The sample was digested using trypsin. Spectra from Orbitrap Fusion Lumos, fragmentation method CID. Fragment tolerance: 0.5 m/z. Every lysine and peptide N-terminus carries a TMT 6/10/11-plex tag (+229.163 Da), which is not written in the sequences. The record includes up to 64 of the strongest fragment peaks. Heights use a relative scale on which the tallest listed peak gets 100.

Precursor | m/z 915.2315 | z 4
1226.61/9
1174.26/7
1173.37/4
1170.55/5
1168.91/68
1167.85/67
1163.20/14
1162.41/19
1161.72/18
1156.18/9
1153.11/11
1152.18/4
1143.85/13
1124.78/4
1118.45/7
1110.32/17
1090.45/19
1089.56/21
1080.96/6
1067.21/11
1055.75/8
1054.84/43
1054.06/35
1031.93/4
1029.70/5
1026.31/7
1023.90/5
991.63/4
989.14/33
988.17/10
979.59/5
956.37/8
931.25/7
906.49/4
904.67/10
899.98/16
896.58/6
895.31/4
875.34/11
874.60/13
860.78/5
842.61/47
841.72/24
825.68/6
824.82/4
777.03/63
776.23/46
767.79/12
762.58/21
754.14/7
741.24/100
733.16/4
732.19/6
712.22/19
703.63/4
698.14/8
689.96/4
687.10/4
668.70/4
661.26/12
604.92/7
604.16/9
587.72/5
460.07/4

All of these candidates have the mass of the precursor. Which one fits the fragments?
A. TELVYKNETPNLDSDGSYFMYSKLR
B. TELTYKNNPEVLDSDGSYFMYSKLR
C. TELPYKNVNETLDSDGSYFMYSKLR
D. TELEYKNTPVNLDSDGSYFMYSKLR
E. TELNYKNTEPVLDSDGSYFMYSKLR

E, peptide TELNYKNTEPVLDSDGSYFMYSKLR. b and y ions matched to peaks: 20 for A, 21 for B, 20 for C, 21 for D and 28 for E.

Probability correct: 99%
Marked peaks:
661.26,b7++
712.22,b8++ or y9++
741.24,y10++
776.23,b9++
874.60,b11++
956.37,y14++
1054.06,y16++
1067.21,y23+++
1089.56,b15++
1161.72,b17++
1168.91,y18++